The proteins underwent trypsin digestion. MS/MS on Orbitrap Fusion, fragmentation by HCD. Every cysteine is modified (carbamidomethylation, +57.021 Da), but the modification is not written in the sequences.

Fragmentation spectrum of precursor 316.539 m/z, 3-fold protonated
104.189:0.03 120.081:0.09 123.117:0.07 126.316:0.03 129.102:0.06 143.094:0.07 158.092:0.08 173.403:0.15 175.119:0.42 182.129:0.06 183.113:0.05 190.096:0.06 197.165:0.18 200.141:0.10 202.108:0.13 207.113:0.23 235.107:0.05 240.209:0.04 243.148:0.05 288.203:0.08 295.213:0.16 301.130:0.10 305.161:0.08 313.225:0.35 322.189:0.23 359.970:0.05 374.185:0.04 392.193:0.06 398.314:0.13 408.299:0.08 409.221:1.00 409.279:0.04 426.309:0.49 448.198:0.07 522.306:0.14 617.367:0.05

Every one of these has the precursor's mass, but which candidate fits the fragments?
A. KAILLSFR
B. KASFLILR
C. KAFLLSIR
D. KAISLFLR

Choose A, KAILLSFR. A count of matched b and y ions gives 7 for A, 3 for B, 3 for C and 4 for D.

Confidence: confident
Annotated peaks:
120.08: immonium F
158.09: y1-NH3
175.12: y1
182.13: b2-H2O
183.11: b2-NH3
200.14: b2
207.11: internal SF-CO
235.11: internal SF
295.21: b3-H2O
305.16: y2-NH3
313.23: b3
322.19: y2
392.19: y3-NH3
398.31: a4
408.30: b4-H2O
409.22: y3
409.28: b4-NH3
426.31: b4
522.31: y4